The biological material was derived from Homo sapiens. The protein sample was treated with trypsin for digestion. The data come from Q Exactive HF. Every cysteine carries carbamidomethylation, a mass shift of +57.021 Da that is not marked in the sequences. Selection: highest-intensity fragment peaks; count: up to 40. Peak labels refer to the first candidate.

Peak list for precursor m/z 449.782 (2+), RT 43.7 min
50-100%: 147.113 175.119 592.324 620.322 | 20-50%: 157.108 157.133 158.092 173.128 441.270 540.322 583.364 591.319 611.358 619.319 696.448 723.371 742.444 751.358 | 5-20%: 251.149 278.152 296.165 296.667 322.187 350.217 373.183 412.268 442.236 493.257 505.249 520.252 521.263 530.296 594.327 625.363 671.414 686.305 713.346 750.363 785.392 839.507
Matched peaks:
* 175.119 = y1
* 671.414 = y6
* 742.444 = y7
* 412.268 = b4
* 540.322 = b5
* 611.358 = b6
* 157.108 = y1-H2O
* 158.092 = y1-NH3
* 583.364 = y5-NH3
* 594.327 = b6-NH3
* 441.270 = prec-NH3++
Sequence: RAALQALR [0.99]
PTMs: none | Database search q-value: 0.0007 | Protein match: Charged multivesicular body protein 4a (CHMP4A, Q9BY43) | Location: 60-67 | Residues whose order the peaks leave open: A3-L4